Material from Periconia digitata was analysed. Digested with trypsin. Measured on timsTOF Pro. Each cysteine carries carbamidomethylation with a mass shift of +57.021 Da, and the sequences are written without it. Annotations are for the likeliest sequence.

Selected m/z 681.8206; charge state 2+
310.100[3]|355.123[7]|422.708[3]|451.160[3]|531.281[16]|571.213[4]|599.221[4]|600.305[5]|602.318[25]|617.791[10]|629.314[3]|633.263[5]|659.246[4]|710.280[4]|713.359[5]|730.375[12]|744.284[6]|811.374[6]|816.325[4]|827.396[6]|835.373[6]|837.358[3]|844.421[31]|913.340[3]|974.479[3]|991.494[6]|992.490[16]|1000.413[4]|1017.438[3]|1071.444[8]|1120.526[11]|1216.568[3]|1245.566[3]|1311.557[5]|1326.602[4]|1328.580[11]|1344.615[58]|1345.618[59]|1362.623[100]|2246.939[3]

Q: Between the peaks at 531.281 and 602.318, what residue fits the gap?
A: The step is 71.037; alanine (A) has residue mass 71.037 and matches it.

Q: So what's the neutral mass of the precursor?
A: 1361.627 Da, where the mass equals 2 times (m/z − 1.00728).

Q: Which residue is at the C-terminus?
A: Lysine, symbol K.

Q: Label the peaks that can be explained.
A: y6 at 531.281, y7 at 602.318, y8 at 730.375, y9 at 844.421, y9^2 at 422.708, y10 at 991.494, y11 at 1120.526, y12^2 at 617.791, b5 at 633.263, b9 at 1017.438, y8-NH3 at 713.359, y9-NH3 at 827.396, y10-NH3 at 974.479, y12-H2O at 1216.568, b3-NH3 at 355.123, b6-NH3 at 744.284, b9-NH3 at 1000.413, b10-NH3 at 1071.444, p at 1362.623

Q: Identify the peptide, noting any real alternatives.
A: QNEFNQANAAAGK (prob. 99%)

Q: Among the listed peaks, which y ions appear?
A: y6, y7, y8, y9, y10, y11 and y12.